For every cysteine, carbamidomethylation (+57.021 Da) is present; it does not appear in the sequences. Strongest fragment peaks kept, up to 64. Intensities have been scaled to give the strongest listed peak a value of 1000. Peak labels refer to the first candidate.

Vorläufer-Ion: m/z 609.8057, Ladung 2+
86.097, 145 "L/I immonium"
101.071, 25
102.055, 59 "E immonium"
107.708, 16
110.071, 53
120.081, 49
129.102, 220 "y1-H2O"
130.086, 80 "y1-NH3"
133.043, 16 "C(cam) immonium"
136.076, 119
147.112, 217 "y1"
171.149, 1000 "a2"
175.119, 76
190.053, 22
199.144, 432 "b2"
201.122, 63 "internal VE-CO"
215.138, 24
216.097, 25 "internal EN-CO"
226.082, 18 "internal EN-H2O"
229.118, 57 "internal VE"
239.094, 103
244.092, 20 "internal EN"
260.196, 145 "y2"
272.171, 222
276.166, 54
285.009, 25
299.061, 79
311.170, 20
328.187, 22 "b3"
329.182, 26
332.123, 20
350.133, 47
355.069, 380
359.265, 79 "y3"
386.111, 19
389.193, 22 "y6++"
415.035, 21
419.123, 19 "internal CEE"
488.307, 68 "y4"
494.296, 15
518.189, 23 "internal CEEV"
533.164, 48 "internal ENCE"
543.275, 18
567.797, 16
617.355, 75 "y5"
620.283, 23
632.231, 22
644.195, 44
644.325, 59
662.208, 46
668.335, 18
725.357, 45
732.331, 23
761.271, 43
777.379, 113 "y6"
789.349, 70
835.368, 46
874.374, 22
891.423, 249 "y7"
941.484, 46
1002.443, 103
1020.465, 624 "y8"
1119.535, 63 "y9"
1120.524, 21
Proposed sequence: VVENCEEVLK
Confidence: 0.99
Other candidates: nothing close
Modified residues: only the fixed ones | Precursor error: +0.5 ppm | Share of listed intensity explained: 65% | Order not fixed by the main ion series: none

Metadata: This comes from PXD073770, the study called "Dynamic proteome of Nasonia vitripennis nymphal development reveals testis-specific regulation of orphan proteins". The sample under study is from Nasonia vitripennis. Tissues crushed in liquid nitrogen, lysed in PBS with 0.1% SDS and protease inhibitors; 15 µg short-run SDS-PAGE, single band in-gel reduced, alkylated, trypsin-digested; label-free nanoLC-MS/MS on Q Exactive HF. The enzyme used for digestion was trypsin. MS instrument: Q Exactive HF.